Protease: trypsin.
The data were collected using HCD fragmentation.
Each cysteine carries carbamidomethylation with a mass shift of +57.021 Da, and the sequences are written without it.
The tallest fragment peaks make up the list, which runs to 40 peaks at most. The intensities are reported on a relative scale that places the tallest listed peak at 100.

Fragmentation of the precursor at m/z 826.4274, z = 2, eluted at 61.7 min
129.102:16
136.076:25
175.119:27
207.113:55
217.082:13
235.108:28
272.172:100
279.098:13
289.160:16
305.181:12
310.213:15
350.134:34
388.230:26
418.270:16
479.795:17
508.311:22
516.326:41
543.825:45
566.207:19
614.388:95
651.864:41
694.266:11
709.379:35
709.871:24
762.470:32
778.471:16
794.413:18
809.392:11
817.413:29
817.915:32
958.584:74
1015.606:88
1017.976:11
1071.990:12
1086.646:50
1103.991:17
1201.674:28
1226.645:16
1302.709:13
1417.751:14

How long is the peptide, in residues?
A total of 15 residues.

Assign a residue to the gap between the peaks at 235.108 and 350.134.
Observed 115.026, residue mass 115.027, matched to aspartate (D).

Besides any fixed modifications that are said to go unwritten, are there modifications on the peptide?
The answer is no.

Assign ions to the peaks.
* 136.076 = immonium Y
* 175.119 = y1
* 207.113 = a2
* 217.082 = internal DT
* 235.108 = b2
* 279.098 = internal YD
* 289.160 = y2
* 350.134 = b3
* 388.230 = y3
* 479.795 = y8 2+
* 508.311 = y9 2+
* 516.326 = y4
* 543.825 = y10 2+
* 566.207 = b5
* 651.864 = y12 2+
* 694.266 = b7
* 709.379 = y13 2+
* 762.470 = y6
* 817.413 = parent-H2O 2+
* 817.915 = parent-NH3 2+
* 958.584 = y8
* 1015.606 = y9
* 1086.646 = y10
* 1201.674 = y11
* 1302.709 = y12
* 1417.751 = y13

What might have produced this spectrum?
AYDTDAGPVFVKVNR - confident, 99%

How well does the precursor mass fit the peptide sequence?
The computed m/z is 826.4256; the error is therefore +2.2 ppm.